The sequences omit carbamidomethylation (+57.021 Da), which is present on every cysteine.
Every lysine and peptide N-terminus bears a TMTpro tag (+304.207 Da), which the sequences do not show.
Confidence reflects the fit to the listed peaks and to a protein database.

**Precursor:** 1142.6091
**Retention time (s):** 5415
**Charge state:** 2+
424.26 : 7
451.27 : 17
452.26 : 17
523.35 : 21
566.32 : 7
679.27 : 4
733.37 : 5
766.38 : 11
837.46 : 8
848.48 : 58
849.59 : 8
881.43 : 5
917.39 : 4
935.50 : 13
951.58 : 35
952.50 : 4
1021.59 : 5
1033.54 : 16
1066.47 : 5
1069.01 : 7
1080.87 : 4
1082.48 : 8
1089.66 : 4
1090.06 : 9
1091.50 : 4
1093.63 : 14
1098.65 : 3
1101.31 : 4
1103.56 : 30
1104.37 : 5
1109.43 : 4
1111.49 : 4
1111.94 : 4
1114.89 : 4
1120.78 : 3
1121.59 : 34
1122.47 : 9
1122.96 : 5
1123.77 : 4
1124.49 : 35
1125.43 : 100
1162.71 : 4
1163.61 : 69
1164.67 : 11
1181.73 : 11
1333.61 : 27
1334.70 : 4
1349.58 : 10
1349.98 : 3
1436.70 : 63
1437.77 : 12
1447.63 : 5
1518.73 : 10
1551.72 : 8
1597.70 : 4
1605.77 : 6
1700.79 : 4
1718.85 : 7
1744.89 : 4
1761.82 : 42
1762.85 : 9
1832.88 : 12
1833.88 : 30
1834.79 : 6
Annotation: 424.26 is a1; 451.27 is y1; 452.26 is b1; 523.35 is b2; 566.32 is y2; 679.27 is y3; 733.37 is b4; 766.38 is y4; 837.46 is y5; 848.48 is b5; 849.59 is b5 M+1; 881.43 is y13^2+; 917.39 is b6-H2O; 935.50 is b6; 951.58 is y6; 952.50 is y6 M+1; 1066.47 is y7; 1093.63 is a7; 1103.56 is b7-H2O; 1104.37 is b7-H2O M+1; 1121.59 is b7; 1122.47 is b7 M+1; 1163.61 is y8; 1164.67 is y8 M+1; 1333.61 is b9; 1334.70 is b9 M+1; 1349.58 is y9; 1436.70 is y10; 1437.77 is y10 M+1; 1447.63 is b10; 1518.73 is b11; 1551.72 is y11; 1605.77 is b12; 1700.79 is b13-H2O; 1718.85 is b13; 1744.89 is y13-NH3; 1761.82 is y13; 1762.85 is y13 M+1; 1832.88 is y14; 1833.88 is b14; 1834.79 is b14 M+1
First choice: FAPLN[+0.9840]SWPDNASLDK
Conf.: 99%
Modified residues: deamidation on N5 | Chemical formula: C92[13C]14H160N20[15N]4O31 | Calculated monoisotopic mass: 2283.2032 Da | Mass error: +0.2 ppm | Intensity explained: 73% | Bonds covered: 13 of 14 | From protein: Catalase-peroxidase (katG, A0A291Q0V3) | Residues: 130-144 | Protein's organism: Streptomyces formicae | Neutral mass: 2283.204 Da

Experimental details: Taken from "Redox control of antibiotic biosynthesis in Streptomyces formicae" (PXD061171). Organism of origin: Streptomyces formicae. Sample details: material: whole-cell biomass; medium: SFM agar; time: 5 days growth. Digestion enzyme: trypsin. MS instrument: Orbitrap Eclipse | fragmentation: CID. The fragment scans are low resolution (about ±0.5 m/z).